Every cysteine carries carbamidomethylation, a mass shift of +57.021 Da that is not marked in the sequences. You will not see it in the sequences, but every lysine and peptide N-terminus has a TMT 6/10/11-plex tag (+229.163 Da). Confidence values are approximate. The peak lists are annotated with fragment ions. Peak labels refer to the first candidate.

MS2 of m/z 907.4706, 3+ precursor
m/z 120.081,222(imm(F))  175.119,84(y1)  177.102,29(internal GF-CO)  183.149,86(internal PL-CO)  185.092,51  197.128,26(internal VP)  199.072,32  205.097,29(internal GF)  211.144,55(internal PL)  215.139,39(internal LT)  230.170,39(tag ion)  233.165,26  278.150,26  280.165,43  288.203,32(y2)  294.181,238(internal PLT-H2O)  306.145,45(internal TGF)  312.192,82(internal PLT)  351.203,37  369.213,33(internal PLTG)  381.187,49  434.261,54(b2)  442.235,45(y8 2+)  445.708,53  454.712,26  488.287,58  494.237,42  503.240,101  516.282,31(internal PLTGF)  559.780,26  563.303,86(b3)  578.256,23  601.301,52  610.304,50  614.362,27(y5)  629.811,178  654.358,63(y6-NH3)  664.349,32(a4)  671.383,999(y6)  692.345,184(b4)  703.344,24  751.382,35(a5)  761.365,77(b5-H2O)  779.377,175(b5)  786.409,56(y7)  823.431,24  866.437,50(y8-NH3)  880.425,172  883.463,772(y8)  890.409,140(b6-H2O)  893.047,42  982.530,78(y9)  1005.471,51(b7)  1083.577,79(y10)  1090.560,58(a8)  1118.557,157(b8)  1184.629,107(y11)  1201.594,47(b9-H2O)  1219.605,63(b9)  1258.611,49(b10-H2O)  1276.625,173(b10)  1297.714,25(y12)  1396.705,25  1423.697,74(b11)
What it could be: {"GFEESEPLTGFLTTVPDGPTQLR": "high, 99%"}
Formula: C119[13C]4H191N28[15N]O40
Precursor mass error: -0.3 ppm
Matched intensity: 81%
Cleavages seen: 18 of 22
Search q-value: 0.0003
Protein: Tenascin-X (TNXB, P22105)
Position in protein: 3830-3852
Species: Homo sapiens
Precursor neutral mass: 2719.390 Da
Order not fixed by the main ion series: G1-F2, E6-P7, P19-Q21

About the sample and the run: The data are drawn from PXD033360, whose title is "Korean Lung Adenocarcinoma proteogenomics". Taxon: Homo sapiens. Recorded for this sample: material: lung tissue; clinical group: never-smoker lung adenocarcinoma without EGFR or ALK alteration; extract: tryptic peptides, high-pH reversed-phase fraction, global proteome; fraction: 12. Cleavage enzyme: trypsin. Data were collected with HCD fragmentation on Q Exactive.